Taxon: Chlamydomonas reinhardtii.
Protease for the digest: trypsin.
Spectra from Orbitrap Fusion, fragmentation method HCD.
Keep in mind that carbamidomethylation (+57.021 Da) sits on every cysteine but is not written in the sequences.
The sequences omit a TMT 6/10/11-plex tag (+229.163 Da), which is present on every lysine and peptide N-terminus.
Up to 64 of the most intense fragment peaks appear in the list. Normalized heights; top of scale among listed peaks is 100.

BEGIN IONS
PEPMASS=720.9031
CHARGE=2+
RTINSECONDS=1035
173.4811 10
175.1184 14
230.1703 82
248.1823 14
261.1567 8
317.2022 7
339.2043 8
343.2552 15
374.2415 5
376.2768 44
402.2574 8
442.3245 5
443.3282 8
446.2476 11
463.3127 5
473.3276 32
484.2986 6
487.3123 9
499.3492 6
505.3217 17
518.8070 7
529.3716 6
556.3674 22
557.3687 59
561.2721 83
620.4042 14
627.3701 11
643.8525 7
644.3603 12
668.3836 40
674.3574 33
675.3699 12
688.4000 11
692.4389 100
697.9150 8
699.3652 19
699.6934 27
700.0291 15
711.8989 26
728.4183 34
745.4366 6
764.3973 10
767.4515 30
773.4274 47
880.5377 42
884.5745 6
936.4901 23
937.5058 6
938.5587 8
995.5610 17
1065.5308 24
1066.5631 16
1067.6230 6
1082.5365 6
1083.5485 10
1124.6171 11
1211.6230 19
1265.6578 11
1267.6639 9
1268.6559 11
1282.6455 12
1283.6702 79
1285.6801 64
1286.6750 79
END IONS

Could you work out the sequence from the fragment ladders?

The uncharged mass of the precursor at m/z 720.9031 (2+) is 1439.792 Da.

The y series goes from the C-terminus, and its starting value is water plus a proton (19.018):
y1 376.2768: +357.2590 = K(+229.16)
y2 505.3217: +129.0449 = E
y3 668.3836: +163.0619 = Y
y4 767.4515: +99.0679 = V
y5 880.5377: +113.0862 = L/I
y6 995.5610: +115.0233 = D
y7 1124.6171: +129.0561 = E
Mass difference, last y ion to MH+: 316.18 = S with the terminal +229.16

b series from the N-terminal end, starting value H+ (1.007):
b1 317.2022: +316.1949 = S with the terminal +229.16
b2 446.2476: +129.0454 = E
b3 561.2721: +115.0245 = D
b4 674.3574: +113.0853 = L/I
b5 773.4274: +99.0700 = V
b6 936.4901: +163.0627 = Y
b7 1065.5308: +129.0407 = E
MH+ minus water minus the last b ion: 357.26 = K(+229.16)

The peptide assignment is SEDIVYEK, for which the calculated mass is 1439.791 Da. The masses do not tell L from I, so that choice is not read from the ladders.

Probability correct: 99%
Peak annotations: whole tag at 230.1703 | b1 at 317.2022 | y1 at 376.2768 | b2 at 446.2476 | y2-H2O at 487.3123 | y2 at 505.3217 | b3 at 561.2721 | y3 at 668.3836 | b4 at 674.3574 | parent-H2O^2 at 711.8989 | a5 at 745.4366 | y4 at 767.4515 | b5 at 773.4274 | y5 at 880.5377 | b6 at 936.4901 | y6 at 995.5610 | b7 at 1065.5308 | y7 at 1124.6171